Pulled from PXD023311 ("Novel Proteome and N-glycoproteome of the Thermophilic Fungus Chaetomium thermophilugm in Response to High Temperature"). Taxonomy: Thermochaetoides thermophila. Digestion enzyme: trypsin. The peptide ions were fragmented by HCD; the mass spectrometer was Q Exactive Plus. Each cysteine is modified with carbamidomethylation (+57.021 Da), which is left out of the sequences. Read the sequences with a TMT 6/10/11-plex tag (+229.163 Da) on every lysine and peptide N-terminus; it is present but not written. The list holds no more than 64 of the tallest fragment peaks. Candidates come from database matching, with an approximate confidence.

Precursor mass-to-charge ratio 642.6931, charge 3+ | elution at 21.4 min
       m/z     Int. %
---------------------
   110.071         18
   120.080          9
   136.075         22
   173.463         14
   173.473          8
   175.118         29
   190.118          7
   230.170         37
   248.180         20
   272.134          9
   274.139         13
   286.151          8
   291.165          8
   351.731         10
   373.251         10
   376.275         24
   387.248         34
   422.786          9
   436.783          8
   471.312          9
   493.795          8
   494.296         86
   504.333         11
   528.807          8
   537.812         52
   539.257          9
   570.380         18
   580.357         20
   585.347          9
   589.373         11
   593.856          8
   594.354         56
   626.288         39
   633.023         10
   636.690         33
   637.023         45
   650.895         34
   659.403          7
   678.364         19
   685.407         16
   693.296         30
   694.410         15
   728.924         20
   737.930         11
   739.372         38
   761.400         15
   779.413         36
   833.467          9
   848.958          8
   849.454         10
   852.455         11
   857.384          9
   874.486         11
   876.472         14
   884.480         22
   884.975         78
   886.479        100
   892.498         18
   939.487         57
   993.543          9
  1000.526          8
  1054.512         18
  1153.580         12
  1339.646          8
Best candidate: KGEVN[+0.9840]SIISSYNR (99%)
Intensity explained: 52%
Residues whose order the peaks leave open: G2-E3, Y11-N12
Peak annotations: [(175.12, "y1"), (539.26, "y4"), (626.29, "y5"), (739.37, "y6"), (852.46, "y7"), (939.49, "y8"), (1054.51, "y9"), (1153.58, "y10"), (1339.65, "y12"), (387.25, "b3^2"), (436.78, "b4^2"), (494.30, "b5^2"), (537.81, "b6^2"), (594.35, "b7^2"), (650.90, "b8^2"), (694.41, "b9^2"), (737.93, "b10^2"), (272.13, "y2-NH3"), (528.81, "b6-H2O^2"), (585.35, "b7-H2O^2"), (685.41, "b9-H2O^2"), (728.92, "b10-H2O^2"), (636.69, "parent-H2O^3"), (637.02, "parent-NH3^3"), (136.08, "imm Y"), (230.17, "whole tag")]